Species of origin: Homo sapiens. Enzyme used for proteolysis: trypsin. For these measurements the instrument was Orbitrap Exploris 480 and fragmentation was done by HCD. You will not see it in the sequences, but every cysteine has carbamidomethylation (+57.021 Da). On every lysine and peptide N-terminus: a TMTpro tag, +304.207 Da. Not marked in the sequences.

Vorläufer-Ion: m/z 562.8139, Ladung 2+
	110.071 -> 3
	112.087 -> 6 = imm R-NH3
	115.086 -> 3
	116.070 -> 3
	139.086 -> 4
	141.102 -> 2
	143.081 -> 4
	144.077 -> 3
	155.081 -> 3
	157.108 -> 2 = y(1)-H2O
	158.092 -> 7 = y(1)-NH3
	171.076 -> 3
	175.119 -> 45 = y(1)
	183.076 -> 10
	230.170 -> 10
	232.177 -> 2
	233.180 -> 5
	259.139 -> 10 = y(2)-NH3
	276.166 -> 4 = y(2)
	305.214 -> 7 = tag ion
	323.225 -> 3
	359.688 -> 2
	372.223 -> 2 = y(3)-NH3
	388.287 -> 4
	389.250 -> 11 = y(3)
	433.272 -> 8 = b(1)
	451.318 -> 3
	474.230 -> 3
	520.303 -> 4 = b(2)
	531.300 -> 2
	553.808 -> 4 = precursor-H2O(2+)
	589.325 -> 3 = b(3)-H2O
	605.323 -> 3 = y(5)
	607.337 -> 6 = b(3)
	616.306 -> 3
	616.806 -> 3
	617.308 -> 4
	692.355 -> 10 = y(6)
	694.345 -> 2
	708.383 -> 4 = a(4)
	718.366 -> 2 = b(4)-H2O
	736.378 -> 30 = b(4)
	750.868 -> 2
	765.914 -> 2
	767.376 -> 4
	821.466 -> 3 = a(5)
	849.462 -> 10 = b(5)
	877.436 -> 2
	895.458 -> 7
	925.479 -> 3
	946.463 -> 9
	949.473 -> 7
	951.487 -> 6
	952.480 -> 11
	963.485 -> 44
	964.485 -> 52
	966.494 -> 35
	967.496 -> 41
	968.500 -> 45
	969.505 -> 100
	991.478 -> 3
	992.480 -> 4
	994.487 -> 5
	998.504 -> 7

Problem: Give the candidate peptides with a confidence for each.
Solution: QSSEITR
Reliability: confident, 99%

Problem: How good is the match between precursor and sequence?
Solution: Theory gives m/z 562.8152; the error is then -2.3 ppm.

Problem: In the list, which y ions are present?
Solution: y1, y2, y3, y5 and y6.